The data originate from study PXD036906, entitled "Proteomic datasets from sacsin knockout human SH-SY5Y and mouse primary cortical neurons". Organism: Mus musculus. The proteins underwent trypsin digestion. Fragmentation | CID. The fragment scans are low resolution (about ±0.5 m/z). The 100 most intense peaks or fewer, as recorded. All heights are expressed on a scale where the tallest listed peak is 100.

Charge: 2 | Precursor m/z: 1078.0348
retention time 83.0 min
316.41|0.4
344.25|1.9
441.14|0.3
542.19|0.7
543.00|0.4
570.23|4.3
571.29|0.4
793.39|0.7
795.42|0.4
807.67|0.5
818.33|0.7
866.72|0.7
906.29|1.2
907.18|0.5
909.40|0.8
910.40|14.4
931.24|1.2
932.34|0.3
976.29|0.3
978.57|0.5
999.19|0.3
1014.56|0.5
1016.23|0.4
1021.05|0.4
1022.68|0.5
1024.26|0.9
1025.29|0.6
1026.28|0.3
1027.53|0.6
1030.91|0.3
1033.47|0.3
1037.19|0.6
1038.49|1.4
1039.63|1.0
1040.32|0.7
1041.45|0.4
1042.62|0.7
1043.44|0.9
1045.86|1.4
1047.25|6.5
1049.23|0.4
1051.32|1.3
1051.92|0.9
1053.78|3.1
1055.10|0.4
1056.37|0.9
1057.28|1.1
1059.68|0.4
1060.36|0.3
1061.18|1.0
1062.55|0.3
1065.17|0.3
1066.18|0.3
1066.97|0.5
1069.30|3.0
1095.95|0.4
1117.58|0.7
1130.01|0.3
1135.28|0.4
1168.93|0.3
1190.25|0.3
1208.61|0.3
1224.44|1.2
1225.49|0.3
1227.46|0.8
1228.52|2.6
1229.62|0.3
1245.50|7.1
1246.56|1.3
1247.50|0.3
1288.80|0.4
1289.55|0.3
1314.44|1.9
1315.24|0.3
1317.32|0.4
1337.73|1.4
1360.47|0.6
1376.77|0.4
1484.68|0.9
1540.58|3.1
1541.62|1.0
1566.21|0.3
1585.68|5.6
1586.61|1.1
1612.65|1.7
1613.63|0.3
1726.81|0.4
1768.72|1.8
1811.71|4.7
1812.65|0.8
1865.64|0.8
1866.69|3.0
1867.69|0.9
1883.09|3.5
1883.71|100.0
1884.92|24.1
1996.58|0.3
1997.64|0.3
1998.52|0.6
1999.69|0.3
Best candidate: [TMT6plex]-NPEPQDQGELFQGVDPR
Chance of being right: 0.99
Molecular formula: C90[13C]4H144N25[15N]O32; Theoretical neutral mass: 2154.0545 Da; Precursor error: +0.3 ppm; Bond coverage: 4 of 16; Species: Mus musculus; Order not shown by the fragments: P2-E3, P4-D6, Q7-D15, P16-R17
Assignments: 1883.71: b15, 910.40: b6, 1245.50: y11, 1585.68: y14, 1811.71: y16, 570.23: b3, 1866.69: b15-NH3, 1228.52: y11-NH3, 1246.56: y11 isotope, 1586.61: y14 isotope, 1867.69: b15-NH3 isotope, 1812.65: y16 isotope, 571.29: b3 isotope, 1229.62: y11-NH3 isotope